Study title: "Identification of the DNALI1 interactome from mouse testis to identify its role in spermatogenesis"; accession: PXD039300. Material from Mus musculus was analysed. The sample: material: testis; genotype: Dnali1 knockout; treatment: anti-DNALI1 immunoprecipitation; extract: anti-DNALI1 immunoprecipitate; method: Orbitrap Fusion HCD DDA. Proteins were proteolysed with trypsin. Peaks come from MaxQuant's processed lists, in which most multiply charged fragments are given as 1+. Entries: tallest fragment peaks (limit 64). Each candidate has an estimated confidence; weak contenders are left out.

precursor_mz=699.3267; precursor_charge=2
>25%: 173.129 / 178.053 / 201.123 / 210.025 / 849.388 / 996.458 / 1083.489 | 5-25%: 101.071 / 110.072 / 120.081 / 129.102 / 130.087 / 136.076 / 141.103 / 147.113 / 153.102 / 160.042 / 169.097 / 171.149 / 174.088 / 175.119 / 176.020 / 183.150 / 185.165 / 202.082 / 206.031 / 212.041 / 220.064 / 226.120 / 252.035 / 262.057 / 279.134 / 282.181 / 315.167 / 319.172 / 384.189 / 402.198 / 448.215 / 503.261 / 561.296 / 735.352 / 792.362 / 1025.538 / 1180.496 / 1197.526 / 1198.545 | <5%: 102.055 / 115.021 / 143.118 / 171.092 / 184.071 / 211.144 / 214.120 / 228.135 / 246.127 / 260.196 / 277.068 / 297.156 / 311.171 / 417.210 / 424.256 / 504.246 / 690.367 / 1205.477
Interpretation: SLNSFGGC[Propionamide]LEGSR, probability 90%
PTMs: propionamide on C8
Formula: C57H92N18O21S
Calculated monoisotopic mass: 1396.6405 Da
Explained intensity: 54%
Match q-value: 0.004
Observed mass: 1396.639 Da
Order taken from the database: S1-L2, G11-S12
Ion assignments:
m/z 849.388: y8
m/z 996.458: y9
m/z 173.129: a2
m/z 1083.489: y10
m/z 201.123: b2
m/z 792.362: y7
m/z 319.172: y3
m/z 1197.526: y11
m/z 120.081: imm(F)
m/z 175.119: y1
m/z 1180.496: y11-17
m/z 202.082: internal NS
m/z 561.296: y5
m/z 735.352: y6
m/z 448.215: y4
m/z 315.167: b3
m/z 384.189: b4-18
m/z 402.198: b4
m/z 174.088: internal NS-28
m/z 228.135: internal LN
m/z 297.156: b3-18
m/z 184.071: internal NS-18
m/z 102.055: imm(E)